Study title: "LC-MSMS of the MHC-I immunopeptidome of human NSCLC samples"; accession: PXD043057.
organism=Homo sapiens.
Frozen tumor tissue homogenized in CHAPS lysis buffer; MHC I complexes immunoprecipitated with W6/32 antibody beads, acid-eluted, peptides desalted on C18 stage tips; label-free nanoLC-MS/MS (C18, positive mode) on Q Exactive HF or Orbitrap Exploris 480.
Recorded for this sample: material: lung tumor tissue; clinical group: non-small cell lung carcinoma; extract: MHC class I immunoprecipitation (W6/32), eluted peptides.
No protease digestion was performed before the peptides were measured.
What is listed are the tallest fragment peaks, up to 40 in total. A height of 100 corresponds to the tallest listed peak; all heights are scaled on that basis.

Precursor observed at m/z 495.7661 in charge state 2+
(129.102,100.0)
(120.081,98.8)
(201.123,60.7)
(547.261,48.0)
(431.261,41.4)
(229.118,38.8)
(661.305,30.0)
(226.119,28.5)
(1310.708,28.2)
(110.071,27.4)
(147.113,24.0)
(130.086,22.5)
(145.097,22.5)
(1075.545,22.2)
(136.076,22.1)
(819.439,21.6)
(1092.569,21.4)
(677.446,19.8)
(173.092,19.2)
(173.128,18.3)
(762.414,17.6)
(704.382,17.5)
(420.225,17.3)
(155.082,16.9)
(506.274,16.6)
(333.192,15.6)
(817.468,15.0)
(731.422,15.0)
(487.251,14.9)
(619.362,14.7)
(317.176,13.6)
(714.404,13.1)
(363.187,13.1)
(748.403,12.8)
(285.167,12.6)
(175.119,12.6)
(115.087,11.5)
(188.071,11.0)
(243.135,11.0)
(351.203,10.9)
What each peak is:
  201.123 a2
  229.118 b2
  333.192 y2
  420.225 y3
  487.251 p-NH3(2+)
  762.414 y7
Candidates:
1. VEAATVSKW (0.90)
Mods: none | Theoretical neutral mass: 989.5182 Da | Mass error: -0.6 ppm | Intensity explained: 17%
Likely co-fragmented peptide: RQFDNFKRVFK [z=3] - y1 147.113, b2 285.167, b4 547.261, b5 661.305, y5 677.446, b8 1092.569